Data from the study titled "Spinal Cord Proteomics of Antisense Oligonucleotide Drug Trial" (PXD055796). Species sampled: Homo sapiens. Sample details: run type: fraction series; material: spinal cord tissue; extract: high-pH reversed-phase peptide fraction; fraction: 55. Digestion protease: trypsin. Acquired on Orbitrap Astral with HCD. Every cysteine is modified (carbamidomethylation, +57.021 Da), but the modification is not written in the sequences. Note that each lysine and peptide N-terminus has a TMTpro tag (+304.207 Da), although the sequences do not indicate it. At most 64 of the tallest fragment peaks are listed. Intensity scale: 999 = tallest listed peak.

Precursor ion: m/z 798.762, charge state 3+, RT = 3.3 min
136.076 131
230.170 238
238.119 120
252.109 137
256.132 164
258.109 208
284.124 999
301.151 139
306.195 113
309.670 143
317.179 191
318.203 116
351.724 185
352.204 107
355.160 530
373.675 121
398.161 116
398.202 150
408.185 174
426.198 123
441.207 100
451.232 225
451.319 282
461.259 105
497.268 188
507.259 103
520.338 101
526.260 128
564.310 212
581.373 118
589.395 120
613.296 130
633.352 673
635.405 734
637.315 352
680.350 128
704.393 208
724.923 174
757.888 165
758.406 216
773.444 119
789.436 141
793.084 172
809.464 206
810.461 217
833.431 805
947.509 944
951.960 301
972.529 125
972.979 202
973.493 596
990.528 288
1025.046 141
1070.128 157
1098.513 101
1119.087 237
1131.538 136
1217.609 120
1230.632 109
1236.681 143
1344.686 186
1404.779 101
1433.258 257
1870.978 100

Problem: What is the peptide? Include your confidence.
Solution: GEAAAER(+0.98)PGEAAVASSPSK - fairly high, 90%

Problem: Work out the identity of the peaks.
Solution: 258.11 -> internal GEA; 284.12 -> internal PGE; 318.20 -> y3(2+); 355.16 -> internal PGEA; 426.20 -> internal PGEAA; 441.21 -> internal ER(+0.98)PG; 451.32 -> y1; 520.34 -> y2-18; 633.35 -> b4; 635.41 -> y3; 637.32 -> b10(2+); 704.39 -> b5; 757.89 -> b13(2+); 793.08 -> prec-17(3+); 809.46 -> y5; 833.43 -> b6; 973.49 -> b7-17; 990.53 -> b7; 1344.69 -> b11; 1404.78 -> y12

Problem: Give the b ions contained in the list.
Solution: b4, b5, b6, b7, b10, b11 and b13.

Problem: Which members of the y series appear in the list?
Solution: y1, y3, y5 and y12.